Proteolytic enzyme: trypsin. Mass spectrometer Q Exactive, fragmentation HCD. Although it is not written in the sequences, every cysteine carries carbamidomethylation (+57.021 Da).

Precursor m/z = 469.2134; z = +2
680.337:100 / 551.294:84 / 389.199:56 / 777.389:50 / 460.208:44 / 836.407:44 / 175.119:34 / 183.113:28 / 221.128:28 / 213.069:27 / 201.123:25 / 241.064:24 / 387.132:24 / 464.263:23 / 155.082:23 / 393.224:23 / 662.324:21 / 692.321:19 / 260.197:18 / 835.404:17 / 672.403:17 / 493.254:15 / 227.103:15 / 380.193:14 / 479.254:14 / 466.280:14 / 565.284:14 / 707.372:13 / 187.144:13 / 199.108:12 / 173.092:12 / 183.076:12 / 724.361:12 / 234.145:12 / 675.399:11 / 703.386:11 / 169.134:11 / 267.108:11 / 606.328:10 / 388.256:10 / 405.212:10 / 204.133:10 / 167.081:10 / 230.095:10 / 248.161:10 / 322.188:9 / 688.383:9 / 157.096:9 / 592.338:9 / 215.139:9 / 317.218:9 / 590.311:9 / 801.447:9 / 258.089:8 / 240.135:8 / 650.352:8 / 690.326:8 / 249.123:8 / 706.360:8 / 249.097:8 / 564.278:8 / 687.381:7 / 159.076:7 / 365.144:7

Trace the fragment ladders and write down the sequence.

The precursor, m/z 469.2134 with charge state 2+, has neutral mass 936.412 Da.

y ions read from the C-terminal end; the starting point is water plus a proton (19.018):
y1 175.119: +156.101 = R
y2 322.188: +147.069 = F
y3 393.224: +71.036 = A
y4 464.263: +71.039 = A
y5 551.294: +87.031 = S
y6 680.337: +129.043 = E
y7 777.389: +97.052 = P
MH+ - last y ion: 160.03 = C(+57.02)

b ions, from the N-terminus, starting at a proton (1.007):
b2 258.089: +257.082 = possibly C(+57.02) + P, or E + Q
b3 387.132: +129.043 = E

matched_peptide = CPESAAFR; calculated_mass = 936.412 Da.

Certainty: secure, 99%
Matched peaks:
y1: 175.12
y2: 322.19
y3: 393.22
y4: 464.26
y5: 551.29
y6: 680.34
y7: 777.39
y7++: 389.20
b2: 258.09
b3: 387.13
y6-H2O: 662.32
y7-H2O++: 380.19
a2: 230.10
prec-H2O++: 460.21
int SA: 159.08
int PE-CO: 199.11
int PE: 227.10